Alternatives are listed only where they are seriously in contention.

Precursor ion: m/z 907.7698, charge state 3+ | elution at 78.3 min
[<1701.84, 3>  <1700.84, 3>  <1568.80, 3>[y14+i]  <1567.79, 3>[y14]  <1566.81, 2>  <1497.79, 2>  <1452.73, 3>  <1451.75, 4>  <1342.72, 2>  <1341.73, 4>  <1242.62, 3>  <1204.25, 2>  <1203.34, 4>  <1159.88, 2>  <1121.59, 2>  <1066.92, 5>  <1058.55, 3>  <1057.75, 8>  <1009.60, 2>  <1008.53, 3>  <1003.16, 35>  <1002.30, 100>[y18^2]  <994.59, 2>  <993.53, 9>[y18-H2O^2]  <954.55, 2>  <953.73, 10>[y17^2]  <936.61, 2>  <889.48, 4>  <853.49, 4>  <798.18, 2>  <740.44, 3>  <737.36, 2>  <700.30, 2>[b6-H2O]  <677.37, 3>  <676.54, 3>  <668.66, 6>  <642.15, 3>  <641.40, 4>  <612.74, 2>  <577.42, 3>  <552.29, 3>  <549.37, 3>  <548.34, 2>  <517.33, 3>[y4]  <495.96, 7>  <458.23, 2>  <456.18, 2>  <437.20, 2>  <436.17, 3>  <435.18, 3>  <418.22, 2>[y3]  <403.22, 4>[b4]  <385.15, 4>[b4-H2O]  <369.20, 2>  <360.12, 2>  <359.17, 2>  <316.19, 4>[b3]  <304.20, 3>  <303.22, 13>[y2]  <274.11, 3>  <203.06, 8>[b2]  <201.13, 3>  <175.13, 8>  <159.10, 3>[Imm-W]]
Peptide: AMLSWEPPLEDGGSEITN(+0.98)YIVDKR (less likely, 25%); else AMLSWEPPLEDGGSEITNYIVDKR picked at isotope +1 (less likely, 10%)
The 1 Da shift has two readings: isotope or deamidation.

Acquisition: Organism of origin: Homo sapiens. Sample details: material: skeletal muscle biopsy; clinical group: healthy (no neuromuscular disorder); extract: whole tissue protein lysate, tryptic digest. The protease used was trypsin. Instrument = Orbitrap Fusion Lumos; fragmentation = HCD. The fragment scans are low resolution (about ±0.5 m/z).